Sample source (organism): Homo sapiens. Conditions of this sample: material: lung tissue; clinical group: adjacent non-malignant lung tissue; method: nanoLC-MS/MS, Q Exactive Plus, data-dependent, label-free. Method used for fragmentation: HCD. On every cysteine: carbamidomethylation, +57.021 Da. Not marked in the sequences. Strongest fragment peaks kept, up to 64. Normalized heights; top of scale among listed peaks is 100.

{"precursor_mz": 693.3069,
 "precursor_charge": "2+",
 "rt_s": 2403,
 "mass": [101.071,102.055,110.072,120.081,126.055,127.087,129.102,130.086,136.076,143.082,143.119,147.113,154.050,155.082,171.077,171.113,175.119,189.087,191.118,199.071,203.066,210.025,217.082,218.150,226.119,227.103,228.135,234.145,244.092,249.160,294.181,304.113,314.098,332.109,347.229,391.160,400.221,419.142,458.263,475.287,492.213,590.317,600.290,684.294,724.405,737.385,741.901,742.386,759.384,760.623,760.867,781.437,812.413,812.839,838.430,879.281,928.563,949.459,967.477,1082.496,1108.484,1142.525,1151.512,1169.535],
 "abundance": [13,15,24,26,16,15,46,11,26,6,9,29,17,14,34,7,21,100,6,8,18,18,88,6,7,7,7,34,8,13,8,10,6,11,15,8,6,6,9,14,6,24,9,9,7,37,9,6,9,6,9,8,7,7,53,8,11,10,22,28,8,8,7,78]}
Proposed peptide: SESDETFDQISK
Match probability: 99%
Modifications: none
Molecular formula: C57H88N14O26
Calculated monoisotopic mass: 1384.5994 Da
Share of listed intensity explained: 66%
Backbone bonds with an ion: 10 of 11
Source protein: Multimerin-2 (MMRN2, Q9H8L6)
Organism: Homo sapiens
Peak annotations:
a2	189.087
b2	217.082
y10	1169.535
y7	838.430
y1-H2O	129.102
y6	737.385
y2	234.145
y1	147.113
y9	1082.496
Imm-F	120.081
y5	590.317
y8	967.477
internal SD	203.066
y3	347.229
Imm-E	102.055
y4	475.287
Imm-Q	101.071
y1-NH3	130.086
internal ESD	332.109
y8-H2O	949.459
b3	304.113
y4-NH3	458.263
prec-H2O^2	684.294
internal DQ	244.092
b2-H2O	199.071
internal FDQ	391.160
y10-H2O	1151.512
internal TFDQ	492.213
b4	419.142
internal ESD-H2O	314.098